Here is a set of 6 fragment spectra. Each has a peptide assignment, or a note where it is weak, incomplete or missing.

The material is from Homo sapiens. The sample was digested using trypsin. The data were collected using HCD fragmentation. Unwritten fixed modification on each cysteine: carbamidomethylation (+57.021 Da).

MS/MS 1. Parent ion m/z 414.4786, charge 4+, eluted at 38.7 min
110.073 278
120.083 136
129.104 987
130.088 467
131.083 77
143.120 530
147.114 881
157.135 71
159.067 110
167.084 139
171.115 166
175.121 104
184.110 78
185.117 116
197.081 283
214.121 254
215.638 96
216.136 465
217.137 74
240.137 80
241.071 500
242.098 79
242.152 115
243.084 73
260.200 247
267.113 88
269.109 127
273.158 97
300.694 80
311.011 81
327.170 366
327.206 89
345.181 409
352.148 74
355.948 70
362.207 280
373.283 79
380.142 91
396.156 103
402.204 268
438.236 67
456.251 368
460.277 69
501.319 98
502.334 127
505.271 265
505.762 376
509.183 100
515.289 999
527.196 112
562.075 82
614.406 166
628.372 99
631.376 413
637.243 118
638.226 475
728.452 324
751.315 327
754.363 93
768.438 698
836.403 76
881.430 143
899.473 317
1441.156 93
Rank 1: SKEIGLQMHEELLK (0.99)
Modified residues: none | Organism: Homo sapiens
Annotated peaks: 147.114 (y1), 260.200 (y2), 373.283 (y3), 502.334 (y4), 631.376 (y5), 768.438 (y6), 899.473 (y7), 216.136 (b2), 345.181 (b3), 515.289 (b5), 628.372 (b6), 129.104 (y1-H2O), 130.088 (y1-NH3), 505.271 (y8-H2O(2+)), 505.762 (y8-NH3(2+)), 327.170 (b3-H2O), 143.120 (internal IG-CO), 171.115 (internal IG), 242.152 (internal LQ), 267.113 (internal HE), 269.109 (internal MH), 396.156 (internal HEE), 527.196 (internal MHEE), 110.073 (imm. H), 217.137 (b2 isotope)

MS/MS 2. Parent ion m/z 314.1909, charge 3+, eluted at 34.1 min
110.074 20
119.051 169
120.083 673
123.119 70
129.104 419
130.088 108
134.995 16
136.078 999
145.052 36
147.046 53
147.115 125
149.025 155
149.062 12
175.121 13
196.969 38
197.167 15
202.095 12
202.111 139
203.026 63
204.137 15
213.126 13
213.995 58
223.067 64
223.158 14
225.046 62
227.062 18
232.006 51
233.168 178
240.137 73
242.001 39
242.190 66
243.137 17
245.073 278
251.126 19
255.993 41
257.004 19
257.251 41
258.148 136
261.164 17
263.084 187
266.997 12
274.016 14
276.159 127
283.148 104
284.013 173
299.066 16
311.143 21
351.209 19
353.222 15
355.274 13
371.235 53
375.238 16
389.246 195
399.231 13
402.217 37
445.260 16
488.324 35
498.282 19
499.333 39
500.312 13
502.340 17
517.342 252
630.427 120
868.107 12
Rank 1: YFLKIEK (0.99)
Modified residues: none | Organism: Homo sapiens
Annotated peaks: 147.115 (y1), 276.159 (y2), 389.246 (y3), 517.342 (y4), 630.427 (y5), 311.143 (b2), 129.104 (y1-H2O), 130.088 (y1-NH3), 258.148 (y2-H2O), 371.235 (y3-H2O), 499.333 (y4-H2O), 500.312 (y4-NH3), 283.148 (a2), 233.168 (internal FL-CO), 242.190 (internal LK), 243.137 (internal IE), 261.164 (internal FL), 355.274 (internal LKI), 120.083 (imm. F), 136.078 (imm. Y)

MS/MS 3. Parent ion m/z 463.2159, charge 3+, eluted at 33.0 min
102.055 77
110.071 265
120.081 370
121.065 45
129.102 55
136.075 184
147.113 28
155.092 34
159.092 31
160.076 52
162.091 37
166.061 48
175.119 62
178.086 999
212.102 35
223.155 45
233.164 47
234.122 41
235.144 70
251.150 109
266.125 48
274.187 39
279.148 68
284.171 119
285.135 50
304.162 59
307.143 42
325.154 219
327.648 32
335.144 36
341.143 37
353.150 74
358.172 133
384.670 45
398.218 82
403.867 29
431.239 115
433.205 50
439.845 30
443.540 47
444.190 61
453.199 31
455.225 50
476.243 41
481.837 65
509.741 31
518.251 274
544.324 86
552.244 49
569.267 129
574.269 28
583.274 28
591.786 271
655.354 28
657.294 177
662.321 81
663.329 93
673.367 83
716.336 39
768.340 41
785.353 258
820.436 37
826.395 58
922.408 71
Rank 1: [+42.0106]-YFLHQSHEER (0.99)
Modified residues: acetylation on the N-terminus | Organism: Homo sapiens
Annotated peaks: 175.119 (y1), 304.162 (y2), 433.205 (y3), 657.294 (y5), 785.353 (y6), 922.408 (y7), 518.251 (y8(2+)), 591.786 (y9(2+)), 353.150 (b2), 384.670 (y6-NH3(2+)), 453.199 (y7-NH3(2+)), 509.741 (y8-NH3(2+)), 583.274 (y9-NH3(2+)), 178.086 (a1), 325.154 (a2), 223.155 (internal LH-CO), 251.150 (internal LH), 266.125 (internal HQ), 398.218 (internal FLH), 102.055 (imm. E), 110.071 (imm. H), 120.081 (imm. F), 136.075 (imm. Y)

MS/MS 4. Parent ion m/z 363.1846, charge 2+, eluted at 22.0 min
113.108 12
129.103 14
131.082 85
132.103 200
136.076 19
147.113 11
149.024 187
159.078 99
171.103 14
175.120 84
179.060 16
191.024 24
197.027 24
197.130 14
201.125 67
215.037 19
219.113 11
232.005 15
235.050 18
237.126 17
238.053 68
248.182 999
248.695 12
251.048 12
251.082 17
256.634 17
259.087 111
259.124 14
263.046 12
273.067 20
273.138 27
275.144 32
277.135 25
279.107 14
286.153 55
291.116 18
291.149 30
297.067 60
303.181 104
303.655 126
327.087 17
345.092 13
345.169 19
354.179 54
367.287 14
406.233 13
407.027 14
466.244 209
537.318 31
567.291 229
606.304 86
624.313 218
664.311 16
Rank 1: TGTYQR (0.99)
Modified residues: none | Organism: Homo sapiens
Annotated peaks: 175.120 (y1), 303.181 (y2), 466.244 (y3), 567.291 (y4), 624.313 (y5), 159.078 (b2), 286.153 (y2-NH3), 275.144 (y4-H2O(2+)), 606.304 (y5-H2O), 303.655 (y5-H2O(2+)), 131.082 (a2), 354.179 (precursor-H2O(2+)), 136.076 (imm. Y)

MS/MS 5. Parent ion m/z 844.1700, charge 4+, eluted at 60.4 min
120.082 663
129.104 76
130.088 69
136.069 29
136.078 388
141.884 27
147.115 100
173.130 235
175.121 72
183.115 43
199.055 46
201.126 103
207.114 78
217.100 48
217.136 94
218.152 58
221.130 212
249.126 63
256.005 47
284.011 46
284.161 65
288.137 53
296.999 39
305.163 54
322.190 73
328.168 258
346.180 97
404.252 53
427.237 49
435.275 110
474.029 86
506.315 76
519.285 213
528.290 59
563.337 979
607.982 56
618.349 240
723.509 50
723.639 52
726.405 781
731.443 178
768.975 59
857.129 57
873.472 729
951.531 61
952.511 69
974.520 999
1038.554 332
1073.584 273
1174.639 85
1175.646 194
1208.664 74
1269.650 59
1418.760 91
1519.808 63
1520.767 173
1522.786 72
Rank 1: [+43.0058]-RLLMDLDINMRTVDCFYTVTFYGALFR (0.90)
Modified residues: carbamylation on the N-terminus | Organism: Homo sapiens
Annotated peaks: 175.121 (y1), 322.190 (y2), 435.275 (y3), 506.315 (y4), 563.337 (y5), 726.405 (y6), 873.472 (y7), 974.520 (y8), 1073.584 (y9), 1174.639 (y10), 305.163 (y2-NH3), 528.290 (y9-H2O(2+)), 328.168 (b5-NH3(2+)), 173.130 (internal TV-CO), 183.115 (internal TV-H2O), 201.126 (internal TV), 221.130 (internal TF-CO), 249.126 (internal TF), 120.082 (imm. F), 136.078 (imm. Y)

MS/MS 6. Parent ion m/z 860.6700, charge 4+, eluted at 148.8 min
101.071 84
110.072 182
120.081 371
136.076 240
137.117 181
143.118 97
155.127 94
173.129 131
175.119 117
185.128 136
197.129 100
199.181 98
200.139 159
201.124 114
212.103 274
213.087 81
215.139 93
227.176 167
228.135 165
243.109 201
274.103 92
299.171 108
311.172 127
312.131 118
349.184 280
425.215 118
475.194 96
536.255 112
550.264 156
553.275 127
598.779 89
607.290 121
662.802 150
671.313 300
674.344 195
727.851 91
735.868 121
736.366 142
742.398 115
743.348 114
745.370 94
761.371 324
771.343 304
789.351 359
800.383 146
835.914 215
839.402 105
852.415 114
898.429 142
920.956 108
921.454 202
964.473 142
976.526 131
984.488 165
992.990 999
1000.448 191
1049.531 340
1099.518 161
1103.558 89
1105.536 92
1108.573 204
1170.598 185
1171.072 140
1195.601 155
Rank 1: SSHYGGSLPNVNQIGSGLAEFQSPLHSPLDSSR picked at isotope +1 (0.80); else SSHYGGSLPNVNQ[+0.9840]IGSGLAEFQSPLHSPLDSSR (0.05)
Organism: Homo sapiens
Annotated peaks under the best match: 175.119 (y1), 349.184 (y3), 674.344 (y6), 761.371 (y7), 898.429 (y8), 1108.573 (y10), 1195.601 (y11), 735.868 (y13(2+)), 800.383 (y14(2+)), 835.914 (y15(2+)), 920.956 (y17(2+)), 964.473 (y18(2+)), 992.990 (y19(2+)), 1049.531 (y20(2+)), 1170.598 (y22(2+)), 312.131 (b3), 475.194 (b4), 789.351 (b8), 1000.448 (b10), 1099.518 (b11), 550.264 (b11(2+)), 607.290 (b12(2+)), 671.313 (b13(2+)), 727.851 (b14(2+)), 984.488 (y19-NH3(2+)), 771.343 (b8-H2O), 598.779 (b12-NH3(2+)), 662.802 (b13-NH3(2+)), 173.129 (internal SL-CO), 185.128 (internal LA), 201.124 (internal SL), 212.103 (internal PN), 243.109 (internal NQ), 299.171 (internal QIG), 311.172 (internal PNV), 425.215 (internal PNVN), 553.275 (internal PNVNQ), 101.071 (imm. Q), 110.072 (imm. H), 120.081 (imm. F), 136.076 (imm. Y), 736.366 (y13(2+) isotope), 921.454 (y17(2+) isotope)